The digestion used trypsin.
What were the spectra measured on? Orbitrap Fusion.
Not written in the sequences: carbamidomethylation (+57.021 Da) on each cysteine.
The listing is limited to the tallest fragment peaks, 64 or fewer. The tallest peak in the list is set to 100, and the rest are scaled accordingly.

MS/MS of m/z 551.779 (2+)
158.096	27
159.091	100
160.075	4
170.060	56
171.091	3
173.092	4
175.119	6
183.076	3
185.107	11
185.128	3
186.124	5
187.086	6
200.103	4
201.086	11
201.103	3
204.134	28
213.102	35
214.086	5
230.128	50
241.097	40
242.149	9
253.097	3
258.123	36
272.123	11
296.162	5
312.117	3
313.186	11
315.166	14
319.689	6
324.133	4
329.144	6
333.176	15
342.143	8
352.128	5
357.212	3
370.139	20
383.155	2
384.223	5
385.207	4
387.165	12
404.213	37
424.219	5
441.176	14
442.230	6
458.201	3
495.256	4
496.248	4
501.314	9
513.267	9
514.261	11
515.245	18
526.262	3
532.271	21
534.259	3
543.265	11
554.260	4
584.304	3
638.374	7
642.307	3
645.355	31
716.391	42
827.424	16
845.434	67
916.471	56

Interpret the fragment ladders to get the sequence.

The precursor ion at m/z 551.779 carries charge 2+, so its neutral mass is 1101.543 Da.

We read the y series from the C-terminus, starting from water plus a proton (19.018):
y2 204.134: +185.116 = a mass that would fit G + K
y3 333.176: +129.042 = E
y4 404.213: +71.037 = A
y5 532.271: +128.058 = Q
y6 645.355: +113.084 = L/I
y7 716.391: +71.036 = A
y8 845.434: +129.043 = E
y9 916.471: +71.037 = A
Step from the final y ion to the whole peptide (MH+): 186.08 = W

The b-ion series, read from the N-terminus, with a start of 1.007 (one proton):
b2 258.123: +257.116 = a mass that would fit A + W, or E + Q
b3 387.165: +129.042 = E
b4 458.201: +71.036 = A

Result: WAEALQAE[185.116], incomplete where a mass is shown. Leu and Ile weigh the same, so both are written L.

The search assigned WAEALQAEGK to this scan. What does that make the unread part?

GK accounts for the 185.116 gap (calc. 185.116).
Whole peptide: calculated 1101.545 Da, measured 1101.543.

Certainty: firm, 99%
Matched peaks: 204.134 y_2 | 333.176 y_3 | 404.213 y_4 | 532.271 y_5 | 645.355 y_6 | 716.391 y_7 | 845.434 y_8 | 916.471 y_9 | 258.123 b_2 | 387.165 b_3 | 458.201 b_4 | 186.124 y_2-H2O | 315.166 y_3-H2O | 514.261 y_5-H2O | 515.245 y_5-NH3 | 827.424 y_8-H2O | 230.128 a_2 | 543.265 p-NH3²⁺ | 173.092 int. AE-CO | 183.076 int. AE-H2O | 185.128 int. AL | 200.103 int. QA | 201.086 int. AE | 242.149 int. LQ | 272.123 int. AEA | 313.186 int. ALQ | 329.144 int. QAE | 384.223 int. ALQA | 385.207 int. AEAL | 442.230 int. EALQ | 159.091 W immonium